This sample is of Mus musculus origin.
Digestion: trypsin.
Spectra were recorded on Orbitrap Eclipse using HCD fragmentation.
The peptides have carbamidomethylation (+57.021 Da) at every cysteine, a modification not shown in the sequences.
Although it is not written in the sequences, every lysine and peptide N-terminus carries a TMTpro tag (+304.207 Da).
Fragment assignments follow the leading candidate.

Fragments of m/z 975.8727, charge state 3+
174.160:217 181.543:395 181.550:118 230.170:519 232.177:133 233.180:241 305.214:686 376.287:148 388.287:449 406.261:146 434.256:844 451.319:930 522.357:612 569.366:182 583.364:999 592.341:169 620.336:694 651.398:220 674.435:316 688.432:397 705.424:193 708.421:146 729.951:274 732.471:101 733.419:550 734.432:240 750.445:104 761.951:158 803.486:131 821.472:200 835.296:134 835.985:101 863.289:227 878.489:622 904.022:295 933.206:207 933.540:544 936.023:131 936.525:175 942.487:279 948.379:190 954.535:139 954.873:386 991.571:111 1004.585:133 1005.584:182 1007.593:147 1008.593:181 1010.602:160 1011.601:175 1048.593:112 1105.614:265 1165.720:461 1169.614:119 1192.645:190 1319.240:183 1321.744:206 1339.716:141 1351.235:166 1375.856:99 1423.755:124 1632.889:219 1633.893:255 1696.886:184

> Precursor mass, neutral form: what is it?
The calculation (m/z − 1.00728) × 3 returns 2924.596 Da.

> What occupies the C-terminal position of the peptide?
Residue: lysine (K).

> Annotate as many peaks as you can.
305.214 (whole tag), 406.261 (a1), 434.256 (b1), 451.319 (y1), 522.357 (y2), 583.364 (b4++), 592.341 (a2), 620.336 (b2), 651.398 (y3), 688.432 (b6++), 705.424 (a3), 732.471 (int(WIK)), 733.419 (b3), 734.432 (y4-CH4SO), 761.951 (b7++), 821.472 (y5-CH4SO), 878.489 (y6-CH4SO), 936.023 (b11++), 936.525 (b11++ isotope), 942.487 (y6), 954.535 (precursor-CH4SO+++), 954.873 (precursor-CH4SO+++ isotope), 991.571 (y7-CH4SO), 1048.593 (y8-CH4SO), 1105.614 (y9-CH4SO), 1165.720 (b4), 1169.614 (y9), 1192.645 (y10-CH4SO), 1339.716 (y11-CH4SO), 1375.856 (b6), 1696.886 (y14-CH4SO)

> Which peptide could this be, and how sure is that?
1. EWIKPIM[+15.9949]FSGGIGSM[+15.9949]EAK, 0.99

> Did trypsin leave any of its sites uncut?
No site was missed.

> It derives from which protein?
Phosphoribosylformylglycinamidine synthase (Pfas, Q5SUR0), residues 419 to 436.

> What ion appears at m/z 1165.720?
The ion observed at m/z 1165.720 is b4. It represents the first 4 residues (EWIK), charge 1+.